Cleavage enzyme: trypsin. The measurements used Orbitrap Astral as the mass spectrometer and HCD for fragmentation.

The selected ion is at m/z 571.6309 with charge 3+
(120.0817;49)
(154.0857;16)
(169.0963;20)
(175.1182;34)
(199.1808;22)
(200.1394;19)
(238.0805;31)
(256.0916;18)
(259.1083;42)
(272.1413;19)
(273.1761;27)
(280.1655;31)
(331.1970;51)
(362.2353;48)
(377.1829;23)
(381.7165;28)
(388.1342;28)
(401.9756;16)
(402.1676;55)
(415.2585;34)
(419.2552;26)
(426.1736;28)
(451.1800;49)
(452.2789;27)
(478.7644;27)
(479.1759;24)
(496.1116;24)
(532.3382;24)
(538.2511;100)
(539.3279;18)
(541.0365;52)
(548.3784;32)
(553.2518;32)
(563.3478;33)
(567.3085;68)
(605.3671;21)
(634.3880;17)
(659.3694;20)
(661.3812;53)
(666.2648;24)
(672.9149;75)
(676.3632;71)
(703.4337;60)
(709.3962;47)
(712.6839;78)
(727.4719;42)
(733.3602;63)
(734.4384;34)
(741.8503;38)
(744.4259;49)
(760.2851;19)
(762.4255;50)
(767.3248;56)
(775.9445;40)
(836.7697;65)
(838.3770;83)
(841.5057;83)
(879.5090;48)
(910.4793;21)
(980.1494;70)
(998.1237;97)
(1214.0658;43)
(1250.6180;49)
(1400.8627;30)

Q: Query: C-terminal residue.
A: Arginine, R.

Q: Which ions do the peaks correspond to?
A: 175.1182 (y1) | 377.1829 (y3) | 767.3248 (y6) | 838.3770 (y7) | 362.2353 (b1) | 419.2552 (b2) | 532.3382 (b3) | 661.3812 (b4) | 762.4255 (b5) | 744.4259 (b5-18) | 734.4384 (a5) | 120.0817 (immonium F)

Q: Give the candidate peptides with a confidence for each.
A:
1) [TMTpro]-GGIETIANEFSDR: 99%

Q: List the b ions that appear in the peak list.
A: b1, b2, b3, b4 and b5.

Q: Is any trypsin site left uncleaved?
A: Missed sites: 0.